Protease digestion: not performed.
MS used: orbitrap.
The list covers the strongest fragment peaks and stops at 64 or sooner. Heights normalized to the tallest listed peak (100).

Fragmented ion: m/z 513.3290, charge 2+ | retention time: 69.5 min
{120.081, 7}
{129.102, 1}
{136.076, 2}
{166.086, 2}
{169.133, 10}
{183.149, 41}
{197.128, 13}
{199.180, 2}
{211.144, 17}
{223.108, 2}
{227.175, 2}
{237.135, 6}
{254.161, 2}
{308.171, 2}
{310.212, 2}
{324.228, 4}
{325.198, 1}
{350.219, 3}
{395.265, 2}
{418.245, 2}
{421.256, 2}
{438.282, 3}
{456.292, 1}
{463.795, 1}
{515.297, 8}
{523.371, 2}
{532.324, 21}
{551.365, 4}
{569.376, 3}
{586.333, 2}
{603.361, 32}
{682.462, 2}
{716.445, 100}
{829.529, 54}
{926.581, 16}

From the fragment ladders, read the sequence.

Precursor at m/z 513.3290 and 2+, hence neutral mass 1024.643 Da.

y series from the C-terminal end, starting value H2O + H+ (19.018):
y1 166.086: +147.068 = F
y ion 532.324: +366.238 = unidentified residues
y ion 603.361: +71.037 = A
y ion 716.445: +113.084 = L/I
y ion 829.529: +113.084 = L/I
y ion 926.581: +97.052 = P
The gap from the last y ion to the whole peptide (MH+) is 99.07, which corresponds to V

Reading from the N-terminal end, the b series starts at a proton (1.007):
b2 197.128: +196.121 = a gap that may be P + V (this step gives no order)
b3 310.212: +113.084 = L/I

The steps fix VPLLA<gap 366.238>F, where a mass stands for residues that they leave open. I and L are not distinguished.

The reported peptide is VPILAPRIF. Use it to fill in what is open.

PRI accounts for the 366.238 gap (calc. 366.238).
Its calculated mass is 1024.643 Da, and the precursor gives 1024.643.

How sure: 99%
Fragment annotation:
120.081,imm. F
166.086,y1
169.133,a2
183.149,PI-CO internal
197.128,b2
199.180,IL-CO internal
211.144,PI internal
227.175,IL internal
254.161,PR internal
310.212,b3
324.228,PIL internal
325.198,APR internal
395.265,PILA internal
418.245,y3-NH3
438.282,LAPR internal
463.795,y8²⁺
515.297,y4-NH3
532.324,y4
586.333,y5-NH3
603.361,y5
716.445,y6
829.529,y7
926.581,y8